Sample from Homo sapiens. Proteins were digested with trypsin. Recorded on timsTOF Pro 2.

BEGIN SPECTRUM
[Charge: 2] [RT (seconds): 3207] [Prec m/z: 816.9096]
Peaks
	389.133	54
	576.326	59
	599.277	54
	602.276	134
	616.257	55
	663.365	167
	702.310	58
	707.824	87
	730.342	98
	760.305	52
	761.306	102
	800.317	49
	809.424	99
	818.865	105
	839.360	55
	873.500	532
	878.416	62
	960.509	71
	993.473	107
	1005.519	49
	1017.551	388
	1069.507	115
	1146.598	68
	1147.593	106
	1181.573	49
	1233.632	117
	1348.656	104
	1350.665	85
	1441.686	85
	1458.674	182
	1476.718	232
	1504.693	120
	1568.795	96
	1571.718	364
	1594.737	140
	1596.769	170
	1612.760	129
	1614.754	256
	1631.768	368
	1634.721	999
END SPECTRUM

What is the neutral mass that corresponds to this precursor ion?
Taking the proton mass 1.00728 off the m/z and then multiplying by 2 gives 1631.805 Da.

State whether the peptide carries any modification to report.
No.

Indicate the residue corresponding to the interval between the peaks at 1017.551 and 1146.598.
Spacing 129.047 -> glutamate (E), residue mass 129.043.

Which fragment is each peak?
576.326 = y5, 663.365 = y6, 873.500 = y8, 1017.551 = y10, 1146.598 = y11, 1233.632 = y12, 1348.656 = y13, 1476.718 = y14, 616.257 = b6, 760.305 = b8, 730.342 = y14-17^2+, 839.360 = b9-18

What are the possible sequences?
GVQDSEGSPISSLTQK
Confidence: 0.99
Also possible: n/a